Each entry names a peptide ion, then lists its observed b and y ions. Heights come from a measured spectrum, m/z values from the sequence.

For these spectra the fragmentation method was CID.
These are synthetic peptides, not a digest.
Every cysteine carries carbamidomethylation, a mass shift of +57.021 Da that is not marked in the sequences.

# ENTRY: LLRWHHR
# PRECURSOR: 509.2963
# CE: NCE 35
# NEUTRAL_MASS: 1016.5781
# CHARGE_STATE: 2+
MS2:
175.119 <66.0> y1
227.175 <36.7> b2
285.182 <3.0> b4^2+
312.178 <1.0> y2
318.162 <1.5> y4^2+
383.277 <3.8> b3
396.212 <32.6> y5^2+
422.240 <6.2> b6^2+
449.237 <4.3> y3
569.356 <0.4> b4
635.316 <3.4> y4
706.415 <1.1> b5
791.417 <6.6> y5
843.474 <100.0> b6
904.501 <1.0> y6
$$$$

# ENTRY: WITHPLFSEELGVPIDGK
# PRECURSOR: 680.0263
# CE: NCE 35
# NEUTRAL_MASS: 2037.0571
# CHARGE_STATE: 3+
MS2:
204.134 <2.0> y2
265.153 <1.4> y5^2+
300.171 <2.8> b2
318.169 <0.5> b5^2+
319.161 <3.6> y3
343.198 <0.3> y7^2+
399.740 <4.6> y8^2+
401.218 <3.6> b3
432.245 <0.9> y4
448.245 <0.6> b7^2+
464.261 <0.6> y9^2+
491.761 <0.7> b8^2+
528.782 <1.7> y10^2+
529.298 <100.0> y5
538.277 <4.0> b4
556.282 <11.1> b9^2+
572.298 <2.1> y11^2+
620.803 <52.2> b10^2+
628.366 <23.1> y6
635.330 <4.3> b5
685.388 <44.3> y7
702.374 <14.7> y13^2+
705.856 <44.0> b12^2+
748.414 <4.4> b6
750.901 <3.3> y14^2+
755.390 <78.9> b13^2+
798.472 <16.0> y8
803.917 <1.6> b14^2+
819.430 <1.8> y15^2+
860.459 <7.9> b15^2+
869.954 <8.6> y16^2+
895.482 <8.0> b7
917.972 <6.2> b16^2+
926.496 <2.5> y17^2+
927.515 <5.2> y9
946.483 <1.6> b17^2+
982.515 <2.6> b8
1056.557 <1.2> y10
1111.557 <4.3> b9
1143.589 <1.9> y11
1240.600 <10.8> b10
1290.658 <0.1> y12
1353.684 <0.5> b11
1410.705 <1.5> b12
1509.774 <1.3> b13
$$$$

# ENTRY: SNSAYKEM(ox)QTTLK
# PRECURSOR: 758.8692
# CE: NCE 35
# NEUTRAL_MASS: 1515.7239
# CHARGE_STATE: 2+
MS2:
260.197 <10.4> y2
289.114 <7.2> b3
326.158 <1.9> b6^2+
360.151 <19.6> b4
361.245 <24.3> y3
390.680 <1.3> b7^2+
462.292 <23.9> y4
464.197 <5.5> b8^2+
497.766 <6.1> y8^2+
523.215 <33.4> b5
528.227 <5.7> b9^2+
578.751 <7.3> b10^2+
579.297 <39.0> y9^2+
590.351 <22.7> y5
614.816 <35.8> y10^2+
629.274 <8.5> b11^2+
651.310 <9.6> b6
658.332 <60.5> y11^2+
715.353 <31.4> y12^2+
737.386 <100.0> y6
780.352 <23.3> b7
866.429 <84.9> y7
927.388 <8.3> b8
994.524 <65.2> y8
1055.446 <11.5> b9
1156.494 <10.1> b10
1157.587 <37.5> y9
1228.624 <18.3> y10
1257.542 <17.1> b11
1315.656 <6.3> y11
1370.626 <25.1> b12
$$$$

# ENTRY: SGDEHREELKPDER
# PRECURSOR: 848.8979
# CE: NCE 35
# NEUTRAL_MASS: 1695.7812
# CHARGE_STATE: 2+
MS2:
304.162 <62.5> y2
389.130 <3.6> b4
516.241 <11.3> y4
591.281 <1.6> b10^2+
644.336 <5.8> y5
654.836 <49.9> y10^2+
682.290 <4.9> b6
719.358 <41.8> y11^2+
757.420 <14.2> y6
776.871 <5.7> y12^2+
811.333 <3.5> b7
886.463 <3.8> y7
940.375 <11.5> b8
1015.505 <3.6> y8
1053.460 <5.8> b9
1181.555 <19.5> b10
1393.634 <100.0> b12
1522.677 <14.7> b13
$$$$

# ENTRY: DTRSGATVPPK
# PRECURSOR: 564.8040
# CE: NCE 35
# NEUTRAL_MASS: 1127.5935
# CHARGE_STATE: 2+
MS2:
217.082 <0.2> b2
244.166 <5.4> y2
259.122 <0.1> b5^2+
271.171 <0.1> y5^2+
335.200 <0.1> y7^2+
341.218 <33.5> y3
345.164 <0.2> b7^2+
373.183 <0.8> b3
378.716 <0.1> y8^2+
394.698 <0.4> b8^2+
440.287 <1.0> y4
443.225 <1.1> b9^2+
456.767 <1.2> y9^2+
460.215 <0.4> b4
491.751 <0.7> b10^2+
507.291 <100.0> y10^2+
517.237 <0.5> b5
541.334 <0.7> y5
588.274 <0.5> b6
612.372 <0.2> y6
669.393 <0.4> y7
689.321 <2.4> b7
756.425 <1.1> y8
788.390 <43.3> b8
885.442 <1.7> b9
912.526 <0.3> y9
982.495 <0.2> b10
1013.574 <0.1> y10
$$$$

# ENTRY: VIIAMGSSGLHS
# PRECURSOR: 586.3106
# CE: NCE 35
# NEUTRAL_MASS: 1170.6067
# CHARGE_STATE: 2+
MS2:
213.160 <28.6> b2
243.109 <4.3> y2
294.143 <0.3> y6^2+
322.654 <0.3> y7^2+
326.244 <22.2> b3
356.193 <4.5> y3
388.174 <3.7> y8^2+
397.281 <29.3> b4
413.214 <22.8> y4
423.692 <1.6> y9^2+
480.234 <35.5> y10^2+
500.246 <26.8> y5
528.321 <47.0> b5
533.789 <60.4> b11^2+
536.776 <3.9> y11^2+
587.278 <0.1> y6
644.300 <100.0> y7
672.375 <8.5> b7
759.407 <10.6> b8
775.340 <64.0> y8
816.428 <30.1> b9
846.377 <56.7> y9
929.512 <5.2> b10
959.461 <79.7> y10
1066.571 <1.9> b11
1072.546 <1.0> y11
$$$$

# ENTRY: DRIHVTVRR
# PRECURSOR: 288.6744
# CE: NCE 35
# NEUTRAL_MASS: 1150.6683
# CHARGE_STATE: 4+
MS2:
88.063 <0.5> y1^2+
111.078 <0.6> y2^3+
136.571 <0.1> b2^2+
144.101 <0.1> y3^3+
166.114 <0.6> y2^2+
174.764 <31.3> b4^3+
175.119 <31.3> y1
193.113 <0.5> b3^2+
210.806 <8.7> y5^3+
215.648 <1.1> y3^2+
256.493 <23.2> y6^3+
261.643 <17.6> b4^2+
266.172 <31.0> y4^2+
272.135 <30.8> b2
294.187 <3.3> y7^3+
311.177 <3.5> b5^2+
315.706 <100.0> y5^2+
326.526 <16.0> b8^3+
331.220 <1.2> y2
346.221 <2.4> y8^3+
361.701 <2.2> b6^2+
384.235 <13.1> y6^2+
385.219 <8.6> b3
411.235 <0.4> b7^2+
430.288 <1.0> y3
440.777 <2.7> y7^2+
489.286 <0.4> b8^2+
522.278 <3.6> b4
531.336 <0.6> y4
621.347 <0.1> b5
$$$$

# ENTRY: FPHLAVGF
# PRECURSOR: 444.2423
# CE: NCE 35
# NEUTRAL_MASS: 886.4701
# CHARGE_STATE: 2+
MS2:
166.086 <33.3> y1
223.108 <57.8> y2
245.128 <1.0> b2
248.139 <0.1> b4^2+
283.658 <0.2> b5^2+
322.176 <16.2> y3
322.182 <16.2> y6^2+
333.192 <0.9> b6^2+
361.703 <5.3> b7^2+
382.187 <3.8> b3
393.213 <5.4> y4
495.271 <7.0> b4
506.297 <2.7> y5
566.309 <30.7> b5
643.356 <1.6> y6
665.377 <100.0> b6
722.398 <50.8> b7
740.409 <4.4> y7
$$$$

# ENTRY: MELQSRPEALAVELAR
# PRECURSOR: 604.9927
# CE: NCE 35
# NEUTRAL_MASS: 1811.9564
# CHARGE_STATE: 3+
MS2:
175.119 <0.4> y1
180.124 <0.1> y3^2+
246.156 <2.1> y2
261.090 <14.0> b2
294.179 <1.5> y5^2+
329.698 <0.6> y6^2+
359.240 <5.1> y3
373.187 <2.6> b6^2+
374.174 <6.2> b3
386.240 <0.8> y7^2+
421.713 <0.6> b7^2+
421.758 <0.6> y8^2+
486.234 <2.2> b8^2+
486.280 <2.2> y9^2+
488.283 <14.4> y4
502.233 <3.2> b4
521.753 <4.4> b9^2+
534.806 <12.2> y10^2+
578.295 <9.5> b10^2+
587.351 <21.3> y5
589.265 <5.2> b5
612.857 <5.0> y11^2+
613.814 <13.7> b11^2+
656.373 <30.4> y12^2+
658.388 <16.8> y6
663.348 <9.8> b12^2+
720.402 <34.4> y13^2+
727.869 <6.6> b13^2+
745.366 <6.8> b6
771.472 <3.3> y7
776.944 <100.0> y14^2+
784.411 <3.8> b14^2+
819.930 <1.5> b15^2+
841.465 <20.4> y15^2+
842.419 <7.8> b7
842.509 <7.8> y8
971.461 <0.7> b8
971.552 <0.7> y9
1042.499 <1.9> b9
1068.605 <3.0> y10
1155.583 <1.2> b10
1224.706 <0.1> y11
1226.620 <1.0> b11
1325.688 <0.1> b12
1454.731 <0.1> b13
$$$$

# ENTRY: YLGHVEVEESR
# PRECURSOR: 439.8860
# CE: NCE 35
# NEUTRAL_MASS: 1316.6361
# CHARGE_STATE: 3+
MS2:
175.119 <1.7> y1
196.100 <0.3> y3^2+
236.121 <1.4> b4^2+
260.622 <3.1> y4^2+
262.151 <11.1> y2
277.155 <17.6> b2
285.655 <2.5> b5^2+
310.156 <6.5> y5^2+
334.176 <4.2> b3
350.177 <7.2> b6^2+
374.677 <0.8> y6^2+
391.194 <18.2> y3
399.711 <9.1> b7^2+
424.211 <5.9> y7^2+
464.232 <7.6> b8^2+
471.235 <2.7> b4
492.741 <1.5> y8^2+
520.236 <16.6> y4
521.252 <100.0> y9^2+
528.753 <2.5> b9^2+
570.303 <4.4> b5
572.269 <1.7> b10^2+
577.794 <38.9> y10^2+
619.305 <12.7> y5
699.346 <6.1> b6
748.347 <2.7> y6
798.414 <3.5> b7
847.416 <3.6> y7
927.457 <0.5> b8
1041.496 <0.9> y9
$$$$

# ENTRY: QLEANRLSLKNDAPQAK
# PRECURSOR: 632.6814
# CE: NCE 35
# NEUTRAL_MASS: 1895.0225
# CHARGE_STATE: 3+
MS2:
218.150 <4.0> y2
222.134 <0.3> y4^2+
242.150 <5.0> b2
257.653 <0.3> y5^2+
315.166 <1.2> y6^2+
346.208 <1.6> y3
356.690 <0.5> b6^2+
371.193 <2.0> b3
372.188 <4.1> y7^2+
413.233 <2.1> b7^2+
436.235 <13.3> y8^2+
442.230 <1.5> b4
443.261 <22.7> y4
456.749 <1.9> b8^2+
492.777 <4.0> y9^2+
514.298 <79.8> y5
536.293 <4.5> y10^2+
556.273 <1.2> b5
577.338 <5.2> b10^2+
592.835 <3.5> y11^2+
629.325 <2.1> y6
691.873 <53.7> b12^2+
712.374 <2.9> b6
727.392 <7.5> b13^2+
727.907 <7.5> y13^2+
743.368 <61.3> y7
763.426 <31.2> y14^2+
825.458 <4.0> b7
827.947 <100.0> y15^2+
871.463 <10.4> y8
912.490 <5.1> b8
984.547 <2.8> y9
1025.574 <8.8> b9
1071.579 <1.5> y10
1153.669 <1.5> b10
1184.663 <0.6> y11
1267.712 <0.1> b11
1382.739 <1.4> b12
1453.776 <0.2> b13
1525.844 <0.1> y14
$$$$

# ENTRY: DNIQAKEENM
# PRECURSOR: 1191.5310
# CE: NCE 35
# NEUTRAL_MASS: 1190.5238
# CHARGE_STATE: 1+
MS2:
343.161 <3.4> b3
393.144 <1.1> y3
471.220 <8.4> b4
522.186 <1.7> y4
542.257 <39.9> b5
650.281 <55.0> y5
670.352 <11.6> b6
721.319 <65.6> y6
799.394 <81.4> b7
849.377 <20.0> y7
928.437 <100.0> b8
962.461 <18.4> y8
1042.480 <79.6> b9
1076.504 <87.1> y9
$$$$